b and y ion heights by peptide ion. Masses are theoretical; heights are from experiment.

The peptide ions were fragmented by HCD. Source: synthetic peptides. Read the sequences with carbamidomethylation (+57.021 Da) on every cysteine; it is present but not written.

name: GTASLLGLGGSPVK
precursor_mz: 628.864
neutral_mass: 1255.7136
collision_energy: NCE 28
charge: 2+
ms2:
  - [147.113, 10, "y1"]
  - [159.076, 7, "b2"]
  - [230.114, 2, "b3"]
  - [246.181, 2, "y2"]
  - [317.146, 7, "b4"]
  - [343.234, 14, "y3"]
  - [414.253, 2, "y9++"]
  - [487.287, 7, "y5"]
  - [543.314, 8, "b6"]
  - [544.309, 34, "y6"]
  - [549.830, 2, "y12++"]
  - [600.335, 3, "b7"]
  - [657.393, 13, "y7"]
  - [713.419, 2, "b8"]
  - [714.414, 100, "y8"]
  - [770.441, 2, "b9"]
  - [827.499, 59, "y9"]
  - [914.494, 2, "b11"]
  - [940.583, 13, "y10"]
  - [1027.615, 12, "y11"]
  - [1098.652, 6, "y12"]

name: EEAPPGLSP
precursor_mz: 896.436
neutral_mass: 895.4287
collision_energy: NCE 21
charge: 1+
ms2:
  - [470.261, 9, "y5"]
  - [567.314, 100, "y6"]
  - [638.351, 22, "y7"]
  - [694.341, 53, "b7"]
  - [781.373, 76, "b8"]

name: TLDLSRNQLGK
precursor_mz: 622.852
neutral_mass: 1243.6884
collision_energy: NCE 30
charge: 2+
ms2:
  - [147.113, 27, "y1"]
  - [204.134, 71, "y2"]
  - [215.139, 48, "b2"]
  - [317.218, 26, "y3"]
  - [330.166, 48, "b3"]
  - [445.277, 3, "y4"]
  - [458.272, 60, "y8++"]
  - [464.746, 16, "b8++"]
  - [515.786, 53, "y9++"]
  - [559.320, 7, "y5"]
  - [572.328, 29, "y10++"]
  - [686.383, 8, "b6"]
  - [715.421, 9, "y6"]
  - [800.426, 10, "b7"]
  - [802.453, 39, "y7"]
  - [915.537, 28, "y8"]
  - [928.485, 45, "b8"]
  - [1030.564, 100, "y9"]
  - [1041.569, 56, "b9"]
  - [1098.590, 30, "b10"]

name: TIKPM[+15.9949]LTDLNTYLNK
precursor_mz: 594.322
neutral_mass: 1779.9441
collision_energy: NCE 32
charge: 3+
ms2:
  - [147.113, 49, "y1"]
  - [215.139, 52, "b2"]
  - [261.156, 90, "y2"]
  - [343.234, 5, "b3"]
  - [350.707, 10, "b6++"]
  - [374.240, 53, "y3"]
  - [401.231, 18, "b7++"]
  - [458.744, 16, "b8++"]
  - [537.303, 54, "y4"]
  - [587.322, 38, "b5"]
  - [622.831, 6, "b11++"]
  - [638.351, 68, "y5"]
  - [700.406, 23, "b6"]
  - [719.866, 12, "y12++"]
  - [752.394, 100, "y6"]
  - [783.913, 38, "y13++"]
  - [865.478, 23, "y7"]
  - [916.481, 59, "b8"]
  - [980.505, 40, "y8"]
  - [1029.565, 6, "b9"]
  - [1081.552, 17, "y9"]
  - [1194.636, 7, "y10"]

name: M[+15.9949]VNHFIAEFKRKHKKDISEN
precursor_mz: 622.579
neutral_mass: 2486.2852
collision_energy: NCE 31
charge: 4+
ms2:
  - [133.061, 95, "y1"]
  - [247.111, 11, "b2"]
  - [323.144, 10, "b5++"]
  - [361.154, 9, "b3"]
  - [379.686, 7, "b6++"]
  - [498.213, 10, "b4"]
  - [510.623, 10, "y12+++"]
  - [645.281, 22, "b5"]
  - [676.032, 10, "b16+++"]
  - [709.720, 15, "y17+++"]
  - [713.726, 14, "b17+++"]
  - [742.737, 41, "b18+++"]
  - [747.734, 32, "y18+++"]
  - [758.365, 20, "b6"]
  - [759.406, 28, "b12++"]
  - [765.431, 27, "y12++"]
  - [785.751, 100, "b19+++"]
  - [829.403, 9, "b7"]
  - [829.952, 12, "y13++"]
  - [865.471, 32, "y14++"]
  - [958.445, 9, "b8"]

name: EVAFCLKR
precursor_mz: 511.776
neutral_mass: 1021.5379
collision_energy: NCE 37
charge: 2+
ms2:
  - [175.119, 35, "y1"]
  - [229.118, 18, "b2"]
  - [288.668, 12, "y4++"]
  - [300.155, 5, "b3"]
  - [303.214, 12, "y2"]
  - [362.202, 22, "y5++"]
  - [397.721, 17, "y6++"]
  - [416.298, 21, "y3"]
  - [447.255, 3, "y7++"]
  - [576.329, 68, "y4"]
  - [723.397, 52, "y5"]
  - [794.434, 100, "y6"]
  - [848.433, 1, "b7"]
  - [893.503, 3, "y7"]

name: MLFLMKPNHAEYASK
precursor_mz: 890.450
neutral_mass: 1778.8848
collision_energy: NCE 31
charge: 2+
ms2:
  - [147.113, 9, "y1"]
  - [234.145, 19, "y2"]
  - [245.132, 58, "b2"]
  - [305.182, 14, "y3"]
  - [392.200, 88, "b3"]
  - [468.245, 15, "y4"]
  - [505.284, 29, "b4"]
  - [508.743, 4, "y9++"]
  - [556.791, 1, "b9++"]
  - [572.791, 9, "y10++"]
  - [592.309, 4, "b10++"]
  - [597.288, 11, "y5"]
  - [636.325, 10, "b5"]
  - [638.311, 9, "y11++"]
  - [656.831, 19, "b11++"]
  - [668.325, 9, "y6"]
  - [694.853, 14, "y12++"]
  - [738.362, 11, "b12++"]
  - [764.420, 2, "b6"]
  - [768.387, 25, "y13++"]
  - [773.881, 9, "b13++"]
  - [805.384, 9, "y7"]
  - [817.397, 4, "b14++"]
  - [824.929, 6, "y14++"]
  - [919.427, 5, "y8"]
  - [975.515, 2, "b8"]
  - [1016.480, 100, "y9"]
  - [1112.574, 3, "b9"]
  - [1144.575, 31, "y10"]
  - [1183.611, 5, "b10"]
  - [1275.615, 31, "y11"]
  - [1312.654, 7, "b11"]
  - [1388.699, 12, "y12"]
  - [1475.717, 4, "b12"]
  - [1535.767, 8, "y13"]
  - [1546.755, 4, "b13"]
  - [1633.786, 1, "b14"]

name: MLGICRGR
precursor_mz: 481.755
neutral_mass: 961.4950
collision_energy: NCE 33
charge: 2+
ms2:
  - [175.119, 100, "y1"]
  - [232.140, 24, "y2"]
  - [245.132, 67, "b2"]
  - [274.640, 7, "y4++"]
  - [302.153, 57, "b3"]
  - [331.182, 7, "y5++"]
  - [359.693, 54, "y6++"]
  - [388.242, 10, "y3"]
  - [415.237, 4, "b4"]
  - [416.235, 83, "y7++"]
  - [548.272, 19, "y4"]
  - [661.356, 6, "y5"]
  - [718.378, 46, "y6"]
  - [731.369, 8, "b6"]
  - [788.391, 14, "b7"]
  - [831.462, 10, "y7"]

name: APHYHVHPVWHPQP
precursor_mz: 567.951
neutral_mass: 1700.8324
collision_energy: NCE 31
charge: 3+
ms2:
  - [116.071, 87, "y1"]
  - [169.097, 50, "b2"]
  - [244.129, 37, "y2"]
  - [306.156, 17, "b3"]
  - [341.182, 97, "y3"]
  - [421.706, 44, "b7++"]
  - [430.724, 48, "y7++"]
  - [519.767, 16, "b9++"]
  - [606.278, 11, "b5"]
  - [612.807, 13, "b10++"]
  - [664.320, 11, "y5"]
  - [681.336, 62, "b11++"]
  - [698.849, 30, "y11++"]
  - [705.347, 52, "b6"]
  - [763.389, 38, "y6"]
  - [767.379, 32, "y12++"]
  - [842.406, 44, "b7"]
  - [860.441, 100, "y7"]
  - [1038.527, 17, "b9"]
  - [1224.606, 10, "b10"]

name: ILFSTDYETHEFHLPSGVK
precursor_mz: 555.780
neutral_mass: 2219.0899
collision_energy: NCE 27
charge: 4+
ms2:
  - [147.113, 14, "y1"]
  - [227.175, 86, "b2"]
  - [487.287, 34, "y5"]
  - [515.256, 11, "y13+++"]
  - [587.281, 26, "y15+++"]
  - [600.372, 16, "y6"]
  - [604.285, 6, "b10++"]
  - [616.292, 30, "y16+++"]
  - [626.328, 18, "y11++"]
  - [665.315, 100, "y17+++"]
  - [690.849, 17, "y12++"]
  - [703.009, 10, "y18+++"]
  - [737.430, 8, "y7"]
  - [772.381, 36, "y13++"]
  - [829.894, 37, "y14++"]
  - [880.418, 64, "y15++"]
  - [884.499, 8, "y8"]
  - [923.934, 77, "y16++"]

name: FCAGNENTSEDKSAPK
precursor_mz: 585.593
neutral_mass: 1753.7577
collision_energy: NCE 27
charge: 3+
ms2:
  - [147.113, 1, "y1"]
  - [244.166, 8, "y2"]
  - [308.106, 26, "b2"]
  - [379.143, 4, "b3"]
  - [402.235, 2, "y4"]
  - [481.743, 1, "y9++"]
  - [538.765, 3, "y10++"]
  - [603.286, 3, "y11++"]
  - [660.307, 4, "y12++"]
  - [688.818, 30, "y13++"]
  - [724.337, 100, "y14++"]
  - [774.399, 2, "y7"]
  - [804.352, 22, "y15++"]
  - [861.431, 3, "y8"]
  - [962.479, 3, "y9"]
  - [1076.522, 1, "y10"]